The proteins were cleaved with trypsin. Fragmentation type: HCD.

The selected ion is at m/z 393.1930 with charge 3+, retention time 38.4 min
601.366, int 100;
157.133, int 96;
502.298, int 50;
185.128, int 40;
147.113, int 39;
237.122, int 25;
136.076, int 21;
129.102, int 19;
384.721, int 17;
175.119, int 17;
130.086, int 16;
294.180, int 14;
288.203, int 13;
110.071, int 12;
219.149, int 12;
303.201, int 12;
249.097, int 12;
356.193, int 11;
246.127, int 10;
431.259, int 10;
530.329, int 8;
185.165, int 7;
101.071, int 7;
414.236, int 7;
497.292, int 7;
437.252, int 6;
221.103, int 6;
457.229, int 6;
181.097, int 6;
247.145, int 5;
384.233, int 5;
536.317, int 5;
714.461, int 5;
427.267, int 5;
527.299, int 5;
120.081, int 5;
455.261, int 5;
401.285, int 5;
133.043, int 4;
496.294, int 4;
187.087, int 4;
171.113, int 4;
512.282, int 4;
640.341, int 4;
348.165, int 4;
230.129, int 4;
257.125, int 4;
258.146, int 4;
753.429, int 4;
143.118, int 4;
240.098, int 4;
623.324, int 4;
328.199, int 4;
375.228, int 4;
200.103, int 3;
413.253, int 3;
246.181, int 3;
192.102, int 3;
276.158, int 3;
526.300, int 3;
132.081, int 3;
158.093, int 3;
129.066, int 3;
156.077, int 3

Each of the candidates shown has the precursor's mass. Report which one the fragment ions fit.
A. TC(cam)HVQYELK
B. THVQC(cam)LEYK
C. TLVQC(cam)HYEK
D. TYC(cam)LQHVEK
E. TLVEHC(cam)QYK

D, that is, TYC(cam)LQHVEK.

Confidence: confident, 99%
Fragment ions: {"147.113": "y1", "237.122": "a2", "136.076": "imm. Y", "129.102": "y1-18", "130.086": "y1-17", "110.071": "imm. H", "101.071": "imm. Q", "457.229": "y7(2+)", "133.043": "imm. C(cam)", "512.282": "y4", "640.341": "y5", "258.146": "y2-18", "753.429": "y6", "623.324": "y5-17", "375.228": "y3", "276.158": "y2"}